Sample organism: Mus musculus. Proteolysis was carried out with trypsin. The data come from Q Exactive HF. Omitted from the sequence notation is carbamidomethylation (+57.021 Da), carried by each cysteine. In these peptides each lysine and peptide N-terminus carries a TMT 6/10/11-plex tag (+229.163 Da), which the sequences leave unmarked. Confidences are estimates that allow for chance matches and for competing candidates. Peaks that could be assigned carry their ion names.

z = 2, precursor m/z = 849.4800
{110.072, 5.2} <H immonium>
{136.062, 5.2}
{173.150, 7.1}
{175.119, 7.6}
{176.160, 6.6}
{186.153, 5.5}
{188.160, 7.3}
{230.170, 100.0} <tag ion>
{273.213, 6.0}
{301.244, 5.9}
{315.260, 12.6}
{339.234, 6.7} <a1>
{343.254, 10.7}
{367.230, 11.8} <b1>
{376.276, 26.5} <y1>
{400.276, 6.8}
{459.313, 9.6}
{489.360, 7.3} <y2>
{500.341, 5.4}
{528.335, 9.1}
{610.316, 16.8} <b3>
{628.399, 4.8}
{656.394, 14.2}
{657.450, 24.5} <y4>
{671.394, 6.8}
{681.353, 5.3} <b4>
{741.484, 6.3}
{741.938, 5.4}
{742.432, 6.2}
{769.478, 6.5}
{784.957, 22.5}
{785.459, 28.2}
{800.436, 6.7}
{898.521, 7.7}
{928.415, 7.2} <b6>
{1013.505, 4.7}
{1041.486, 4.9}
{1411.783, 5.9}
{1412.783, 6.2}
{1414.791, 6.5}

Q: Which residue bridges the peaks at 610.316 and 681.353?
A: Gap 71.037: alanine (A), residue mass 71.037.

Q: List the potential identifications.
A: HQDASCLPALK, almost certain, 99%
Likely interfering peptide: IGQQIEM[Oxidation]EM[Oxidation]K [z=2] - b2 400.276, b3 528.335, b4 656.394, b5 769.478, b6 898.521